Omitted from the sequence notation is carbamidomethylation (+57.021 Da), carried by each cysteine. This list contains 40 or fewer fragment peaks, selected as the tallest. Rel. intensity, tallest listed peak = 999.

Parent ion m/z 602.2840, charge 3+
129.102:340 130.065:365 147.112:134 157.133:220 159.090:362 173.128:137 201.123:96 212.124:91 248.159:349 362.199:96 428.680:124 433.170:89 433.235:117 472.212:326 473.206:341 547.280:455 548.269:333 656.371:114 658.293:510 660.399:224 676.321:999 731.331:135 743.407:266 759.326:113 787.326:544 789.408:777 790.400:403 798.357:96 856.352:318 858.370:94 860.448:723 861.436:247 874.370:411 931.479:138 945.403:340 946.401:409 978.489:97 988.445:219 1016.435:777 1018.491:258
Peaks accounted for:
129.102 y1-H2O
147.112 y1
159.090 immonium W
248.159 y2
362.199 y3
428.680 b7-H2O++
433.235 y4
472.212 b4
473.206 b8++
547.280 y5
658.293 b5
676.321 y6
787.326 b6
789.408 y7
856.352 b7-H2O
860.448 y8
874.370 b7
931.479 y9
945.403 b8
988.445 a9
1016.435 b9
1018.491 y10
ID: GREEWESAALQ(+0.98)NANTK (likely) or GREEWESAALQN(+0.98)ANTK (unlikely)
Protein match: E3 ubiquitin-protein ligase UBR4 (UBR4, Q5T4S7)
Protein positions: 4900-4915
Taxon: Homo sapiens
Precursor neutral mass: 1803.830 Da

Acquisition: The biological material was derived from Homo sapiens. Digestion of the proteins employed trypsin. Fragmentation was carried out by HCD.